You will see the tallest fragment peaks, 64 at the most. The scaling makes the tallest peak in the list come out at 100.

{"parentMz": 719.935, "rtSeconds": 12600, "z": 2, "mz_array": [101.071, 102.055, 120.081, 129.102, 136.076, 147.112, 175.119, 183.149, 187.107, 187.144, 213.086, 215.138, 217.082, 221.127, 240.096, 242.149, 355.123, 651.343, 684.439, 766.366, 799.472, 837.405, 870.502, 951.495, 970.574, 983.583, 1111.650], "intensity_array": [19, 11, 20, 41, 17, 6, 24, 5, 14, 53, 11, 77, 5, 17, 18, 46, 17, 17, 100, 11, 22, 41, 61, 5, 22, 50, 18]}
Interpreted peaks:
| m/z | ion |
|---|---|
| 175.119 | y1 +R |
| 684.439 | y6 |
| 799.472 | y7 +D |
| 870.502 | y8 +A |
| 983.583 | y9 +L |
| 1111.650 | y10 +Q |
| 215.138 | b2 +TL |
| 187.144 | a2 |
| 213.086 | int DP |
| 242.149 | int LQ |
| 101.071 | Imm-Q |
Likeliest peptide: TLLQLADPLTVVR
Est. probability: 0.99
Also possible: -
Modifications: none; Explained intensity: 64%; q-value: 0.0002; From protein: Restriction endonuclease type IV Mrr domain-containing protein (PP_3694, Q88GM7); Species: Pseudomonas putida; Stretches of unproven order: T1-L2, P8-V12

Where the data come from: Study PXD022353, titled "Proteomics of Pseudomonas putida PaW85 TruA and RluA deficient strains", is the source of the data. Source species: Pseudomonas putida KT2440. Conditions of this sample: strain: PaW85 (KT2440 isogenic); material: whole cells; genotype: wild type; medium: M9 glucose + casamino acids; time: mid-log phase. Digestion enzyme: trypsin. Instrument of acquisition: LTQ Orbitrap XL.